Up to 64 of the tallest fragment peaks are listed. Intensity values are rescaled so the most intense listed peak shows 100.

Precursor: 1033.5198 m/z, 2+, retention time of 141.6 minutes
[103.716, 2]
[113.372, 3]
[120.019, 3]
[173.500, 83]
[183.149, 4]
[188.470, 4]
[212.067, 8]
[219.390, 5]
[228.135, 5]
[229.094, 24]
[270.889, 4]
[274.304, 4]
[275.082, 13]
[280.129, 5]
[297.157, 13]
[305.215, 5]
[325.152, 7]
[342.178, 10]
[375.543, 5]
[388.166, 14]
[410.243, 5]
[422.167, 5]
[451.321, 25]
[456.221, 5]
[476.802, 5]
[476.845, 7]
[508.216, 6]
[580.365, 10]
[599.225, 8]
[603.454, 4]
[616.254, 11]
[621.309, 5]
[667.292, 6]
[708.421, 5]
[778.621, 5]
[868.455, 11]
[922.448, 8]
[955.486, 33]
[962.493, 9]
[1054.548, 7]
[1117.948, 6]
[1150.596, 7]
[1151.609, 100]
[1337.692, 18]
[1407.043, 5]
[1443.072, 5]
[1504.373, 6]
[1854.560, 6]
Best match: NNINC(cam)LWPVSC(cam)QEK(tmtpro)
How sure: probable
Runners-up: -
PTMs: carbamidomethylation on C5, carbamidomethylation on C11 and a TMTpro tag on K14 | Monoisotopic mass: 2065.0046 Da | Backbone bonds with an ion: 12 of 13 | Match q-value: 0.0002 | Protein match: Lymphocyte antigen 6E (Ly6e, Q64253) | Organism: Mus musculus | Residues whose order the peaks leave open: none
Interpreted peaks:
[103.716, 2] (?)
[113.372, 3] (?)
[120.019, 3] (?)
[173.500, 83] (?)
[183.149, 4] (?)
[188.470, 4] (?)
[212.067, 8] (b2-NH3+)
[219.390, 5] (?)
[228.135, 5] (int. NI)
[229.094, 24] (b2+)
[270.889, 4] (?)
[274.304, 4] (?)
[275.082, 13] (int. NC(cam))
[280.129, 5] (?)
[297.157, 13] (?)
[305.215, 5] (cleaved tag)
[325.152, 7] (b3-NH3+)
[342.178, 10] (b3+)
[375.543, 5] (?)
[388.166, 14] (int. INC(cam))
[410.243, 5] (?)
[422.167, 5] (?)
[451.321, 25] (y1+)
[456.221, 5] (b4+)
[476.802, 5] (?)
[476.845, 7] (?)
[508.216, 6] (?)
[580.365, 10] (y2+)
[599.225, 8] (b5-NH3+)
[603.454, 4] (?)
[616.254, 11] (b5+)
[621.309, 5] (?)
[667.292, 6] (?)
[708.421, 5] (y3+)
[778.621, 5] (?)
[868.455, 11] (y4+)
[922.448, 8] (?)
[955.486, 33] (y5+)
[962.493, 9] (?)
[1054.548, 7] (y6+)
[1117.948, 6] (?)
[1150.596, 7] (?)
[1151.609, 100] (y7+)
[1337.692, 18] (y8+)
[1407.043, 5] (?)
[1443.072, 5] (?)
[1504.373, 6] (?)
[1854.560, 6] (?)

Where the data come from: Sample from Mus musculus. Digestion enzyme: trypsin. Mass spectrometer Orbitrap Fusion, fragmentation HCD.